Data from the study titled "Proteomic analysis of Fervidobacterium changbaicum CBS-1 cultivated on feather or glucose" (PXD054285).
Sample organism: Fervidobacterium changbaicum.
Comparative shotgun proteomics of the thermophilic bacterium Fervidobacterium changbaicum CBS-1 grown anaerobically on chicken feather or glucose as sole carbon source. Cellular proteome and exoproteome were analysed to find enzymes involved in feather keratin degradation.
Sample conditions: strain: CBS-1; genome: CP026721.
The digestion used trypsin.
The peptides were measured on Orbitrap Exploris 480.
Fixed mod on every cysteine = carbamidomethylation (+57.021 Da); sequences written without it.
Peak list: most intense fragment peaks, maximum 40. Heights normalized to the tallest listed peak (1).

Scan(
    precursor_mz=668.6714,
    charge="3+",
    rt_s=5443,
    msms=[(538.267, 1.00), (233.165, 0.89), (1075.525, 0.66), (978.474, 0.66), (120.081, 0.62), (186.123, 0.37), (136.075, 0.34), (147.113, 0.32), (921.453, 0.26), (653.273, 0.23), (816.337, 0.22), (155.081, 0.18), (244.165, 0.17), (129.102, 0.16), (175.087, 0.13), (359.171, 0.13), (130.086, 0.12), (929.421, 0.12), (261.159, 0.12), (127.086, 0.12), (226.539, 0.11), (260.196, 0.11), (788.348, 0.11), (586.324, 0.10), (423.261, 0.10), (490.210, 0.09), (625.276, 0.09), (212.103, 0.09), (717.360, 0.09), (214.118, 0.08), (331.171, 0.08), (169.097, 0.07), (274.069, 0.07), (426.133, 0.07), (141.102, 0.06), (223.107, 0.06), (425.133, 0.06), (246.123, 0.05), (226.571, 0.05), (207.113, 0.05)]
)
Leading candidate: YSEYLLEDEAIRDFIK
Match probability: 60%
Measured neutral mass: 2002.992 Da
Fragment assignments:
120.081  immonium F
136.075  immonium Y
147.113  y1
129.102  y1-18
130.086  y1-17
260.196  y2
223.107  a2
Probably co-isolated: FIPGGFMYYIK, charge 2, m/z 668.34; its peaks: b2 261.159, y3 423.261, y4 586.324, y5 717.360, y7 921.453, y8 978.474, y9 1075.525